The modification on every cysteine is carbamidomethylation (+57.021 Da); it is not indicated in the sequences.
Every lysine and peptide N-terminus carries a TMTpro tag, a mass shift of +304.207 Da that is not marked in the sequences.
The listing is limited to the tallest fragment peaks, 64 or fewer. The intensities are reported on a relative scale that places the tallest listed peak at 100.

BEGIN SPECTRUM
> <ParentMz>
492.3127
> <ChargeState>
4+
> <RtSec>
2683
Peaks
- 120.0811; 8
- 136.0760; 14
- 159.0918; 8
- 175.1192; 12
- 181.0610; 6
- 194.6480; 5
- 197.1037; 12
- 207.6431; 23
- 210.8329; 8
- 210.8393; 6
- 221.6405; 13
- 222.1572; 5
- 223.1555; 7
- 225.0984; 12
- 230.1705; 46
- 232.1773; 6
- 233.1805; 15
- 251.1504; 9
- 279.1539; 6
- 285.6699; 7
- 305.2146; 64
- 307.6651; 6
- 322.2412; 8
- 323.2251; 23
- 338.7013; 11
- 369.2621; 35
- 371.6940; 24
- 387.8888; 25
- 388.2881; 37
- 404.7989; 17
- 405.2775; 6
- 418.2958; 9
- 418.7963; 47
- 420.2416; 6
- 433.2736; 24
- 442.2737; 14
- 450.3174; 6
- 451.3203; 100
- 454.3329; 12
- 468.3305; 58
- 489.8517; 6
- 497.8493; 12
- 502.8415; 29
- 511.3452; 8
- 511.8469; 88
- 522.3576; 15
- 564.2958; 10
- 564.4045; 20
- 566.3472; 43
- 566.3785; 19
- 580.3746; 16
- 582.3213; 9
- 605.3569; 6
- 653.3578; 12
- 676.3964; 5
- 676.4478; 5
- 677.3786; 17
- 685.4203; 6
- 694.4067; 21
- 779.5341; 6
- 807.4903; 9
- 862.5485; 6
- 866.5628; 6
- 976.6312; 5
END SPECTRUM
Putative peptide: KVVSHLQDK (prob. 0.99)
Modifications: only the fixed ones
Theoretical neutral mass: 1965.2193 Da
Precursor error: +1.2 ppm
Matched intensity: 51%
Backbone bonds with an ion: 8 of 8
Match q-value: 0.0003
Order taken from the database: none
Explained peaks: 451.3203 is y1+; 511.8469 is b4++; 305.2146 is cleaved tag; 468.3305 is b3++; 418.7963 is b2++; 566.3472 is y2+; 369.2621 is b1++; 502.8415 is b4-H2O++; 694.4067 is y3+; 677.3786 is y3-NH3+; 580.3746 is b5++; 225.0984 is internal SH; 197.1037 is internal SH-CO; 338.7013 is y3-H2O++; 251.1504 is internal HL; 807.4903 is y4+; 223.1555 is internal HL-CO; 676.3964 is y3-H2O+

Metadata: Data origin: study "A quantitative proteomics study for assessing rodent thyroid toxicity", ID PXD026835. Species: Rattus norvegicus. Tissue lysed in RIPA buffer with inhibitors; SP3 digestion with trypsin; TMTpro 16-plex labelling; two fractions; nano-LC (UltiMate 3000, NanoMate ESI) on Q Exactive HF, top-15 data-dependent acquisition. Conditions of this sample: strain: Wistar (RjHan:WI), male; material: liver; fraction: 1. Proteolytic enzyme: trypsin. Spectra were acquired by HCD fragmentation; the instrument was Q Exactive HF.